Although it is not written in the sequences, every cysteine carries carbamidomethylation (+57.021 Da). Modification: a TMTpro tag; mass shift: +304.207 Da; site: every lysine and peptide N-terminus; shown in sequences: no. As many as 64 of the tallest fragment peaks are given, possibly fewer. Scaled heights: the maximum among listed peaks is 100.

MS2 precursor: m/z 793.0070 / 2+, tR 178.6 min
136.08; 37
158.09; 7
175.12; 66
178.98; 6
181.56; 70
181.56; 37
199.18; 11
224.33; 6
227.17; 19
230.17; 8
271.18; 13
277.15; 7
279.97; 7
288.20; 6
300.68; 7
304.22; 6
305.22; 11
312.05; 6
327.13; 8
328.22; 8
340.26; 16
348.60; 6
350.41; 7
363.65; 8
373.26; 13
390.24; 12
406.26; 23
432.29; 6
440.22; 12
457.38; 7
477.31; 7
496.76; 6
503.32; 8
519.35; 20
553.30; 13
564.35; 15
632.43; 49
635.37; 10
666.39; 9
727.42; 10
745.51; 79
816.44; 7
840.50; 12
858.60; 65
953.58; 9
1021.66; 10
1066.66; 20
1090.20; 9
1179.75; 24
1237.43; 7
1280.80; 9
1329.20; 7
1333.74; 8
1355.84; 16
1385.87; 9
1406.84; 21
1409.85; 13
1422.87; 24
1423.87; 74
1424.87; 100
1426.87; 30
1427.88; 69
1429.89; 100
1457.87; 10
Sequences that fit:
1. TILLLYYLLR [99%]
Modified residues: only the fixed ones
Intensity explained: 40%
Cleavages seen: 8 of 9
Species: Homo sapiens
Marked peaks: immonium Y = 136.08, y1-NH3 = 158.09, y1 = 175.12, y2-NH3 = 271.18, y2 = 288.20, intact tag = 305.22, internal ILL = 340.26, internal LLY = 390.24, b1 = 406.26, internal LYY = 440.22, internal LLLY = 503.32, b2 = 519.35, internal LLYY = 553.30, y4 = 564.35, b3 = 632.43, y5 = 727.42, b4 = 745.51, y6 = 840.50, b5 = 858.60, y7 = 953.58, b6 = 1021.66, y8 = 1066.66, y9 = 1179.75

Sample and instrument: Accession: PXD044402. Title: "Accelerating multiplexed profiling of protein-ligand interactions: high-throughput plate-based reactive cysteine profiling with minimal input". Sample source (organism): Homo sapiens. Sample details: strain: HEK293T; material: cell lysate; extract: DBIA-labelled cysteine peptides, streptavidin enrichment. The digest was prepared with trypsin. Spectra were recorded on Orbitrap Eclipse using HCD fragmentation.